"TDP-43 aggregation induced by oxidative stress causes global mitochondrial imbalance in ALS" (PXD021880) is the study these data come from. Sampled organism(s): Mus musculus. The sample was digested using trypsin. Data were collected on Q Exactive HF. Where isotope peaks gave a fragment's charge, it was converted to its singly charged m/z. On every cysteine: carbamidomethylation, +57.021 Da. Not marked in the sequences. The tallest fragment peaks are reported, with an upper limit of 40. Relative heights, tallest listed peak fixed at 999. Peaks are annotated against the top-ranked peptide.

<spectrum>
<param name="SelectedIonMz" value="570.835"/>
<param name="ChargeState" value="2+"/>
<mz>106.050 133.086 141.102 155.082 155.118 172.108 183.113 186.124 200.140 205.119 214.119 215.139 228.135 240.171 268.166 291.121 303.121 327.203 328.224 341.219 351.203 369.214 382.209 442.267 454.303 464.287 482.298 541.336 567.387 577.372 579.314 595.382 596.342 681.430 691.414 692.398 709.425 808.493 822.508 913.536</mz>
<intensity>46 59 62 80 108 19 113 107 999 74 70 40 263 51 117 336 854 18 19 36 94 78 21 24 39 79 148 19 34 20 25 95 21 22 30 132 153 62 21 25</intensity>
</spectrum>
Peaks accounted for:
106.05,y1 +S
205.12,y2 +V
913.54,y9
228.14,b2 +NI
382.21,b4 +PG
596.34,b6 +IT
709.43,b7 +L
822.51,b8 +L
579.31,b6-NH3
691.41,b7-H2O
692.40,b7-NH3
200.14,a2
681.43,a7
268.17,internal-IPG
327.20,internal-LNV
328.22,internal-ITL
341.22,internal-LLN
369.21,internal-PGIT
442.27,internal-TLLN
482.30,internal-PGITL
595.38,internal-PGITLL
Leading candidate: NIPGITLLNVS
Probability: 0.99
Modifications: none
Formula: C51H89N13O16
Matched intensity: 51%
Species: Mus musculus
Peptide ends: one end was not made by the enzyme